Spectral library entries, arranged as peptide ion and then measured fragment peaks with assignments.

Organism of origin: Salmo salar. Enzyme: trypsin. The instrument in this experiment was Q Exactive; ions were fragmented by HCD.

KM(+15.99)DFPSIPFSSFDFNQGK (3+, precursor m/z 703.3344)
BEGIN PEAKS
101.07 ... 6% (Imm-Q)
102.06 ... 7%
110.07 ... 15%
119.05 ... 7%
120.08 ... 59% (Imm-F)
129.10 ... 39% (y1-H2O)
130.09 ... 9% (y1-NH3)
136.08 ... 24%
147.11 ... 15% (y1)
159.09 ... 12%
167.08 ... 7% (int(PS-H2O))
175.12 ... 9%
177.10 ... 5%
185.09 ... 6% (int(PS))
185.17 ... 5%
186.12 ... 6% (y2-H2O)
187.14 ... 7%
204.13 ... 24% (y2)
207.11 ... 11% (int(FS-CO))
215.14 ... 7%
217.13 ... 100% (int(FP-CO))
235.11 ... 9% (int(FS))
243.11 ... 6% (int(NQ))
243.13 ... 5%
245.13 ... 40% (int(FP))
251.10 ... 12%
263.10 ... 9% (int(DF))
263.14 ... 6%
265.12 ... 5%
280.17 ... 7%
280.94 ... 5%
304.13 ... 6%
314.15 ... 13% (int(FPS-H2O))
315.17 ... 10% (y3-NH3)
332.16 ... 16% (int(FPS))
332.19 ... 6% (y3)
410.14 ... 5% (int(M(+15.99)DF))
446.24 ... 13% (y4)
474.24 ... 7% (b4-CH4SO)
538.23 ... 14% (b4)
556.25 ... 5%
587.49 ... 5%
593.30 ... 17% (y5)
628.29 ... 13% (y11-H2O(2+))
637.29 ... 17% (y11(2+))
640.30 ... 6%
681.28 ... 8%
708.33 ... 19% (y6)
722.31 ... 18% (b6)
743.41 ... 7%
753.38 ... 6%
771.40 ... 20% (b7-CH4SO)
807.40 ... 10% (a7)
817.38 ... 6% (b7-H2O)
835.40 ... 45% (b7)
855.40 ... 9% (y7)
897.19 ... 5%
942.43 ... 15% (y8)
1011.45 ... 7% (y9-H2O)
1029.46 ... 39% (y9)
1088.72 ... 5%
1176.54 ... 9% (y10)
1273.58 ... 7% (y11)
1787.85 ... 5%
END PEAKS
Est. probability: 99%

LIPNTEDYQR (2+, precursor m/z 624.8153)
BEGIN PEAKS
102.06 ... 3% (Imm-E)
102.82 ... 3%
113.60 ... 3%
113.61 ... 4%
115.09 ... 6%
120.08 ... 3%
125.07 ... 7%
129.10 ... 16%
136.08 ... 6% (Imm-Y)
158.09 ... 4% (y1-NH3)
167.08 ... 21%
175.12 ... 30% (y1)
184.11 ... 18% (int(PN-CO))
185.17 ... 9%
195.08 ... 6%
199.18 ... 100% (a2)
200.10 ... 4%
201.12 ... 3%
212.10 ... 78% (int(PN))
213.09 ... 3%
216.10 ... 4% (int(NT))
226.12 ... 4%
227.18 ... 17% (b2)
244.13 ... 3%
260.11 ... 3%
269.12 ... 6%
283.14 ... 4%
286.15 ... 3% (y2-NH3)
292.13 ... 3% (int(YQ))
296.13 ... 3%
303.18 ... 9% (y2)
313.15 ... 13% (int(PNT))
397.17 ... 6%
445.68 ... 3%
454.20 ... 5% (y7-H2O(2+))
454.70 ... 9% (y7-NH3(2+))
466.24 ... 51% (y3)
468.19 ... 4%
474.30 ... 9%
480.71 ... 3%
493.72 ... 3%
494.21 ... 5%
502.73 ... 35% (y8-H2O(2+))
503.22 ... 43% (y8-NH3(2+))
511.73 ... 73% (y8(2+))
540.20 ... 4%
557.22 ... 7% (int(PNTED))
581.27 ... 34% (y4)
692.30 ... 4% (y5-H2O)
706.42 ... 7%
710.31 ... 24% (y5)
767.34 ... 3%
793.34 ... 5% (y6-H2O)
794.32 ... 3% (y6-NH3)
811.36 ... 68% (y6)
819.50 ... 3%
863.46 ... 4%
907.38 ... 8% (y7-H2O)
908.38 ... 19% (y7-NH3)
925.40 ... 58% (y7)
936.37 ... 3%
1004.48 ... 3%
1005.42 ... 4% (y8-NH3)
1022.45 ... 71% (y8)
END PEAKS
Est. probability: 99%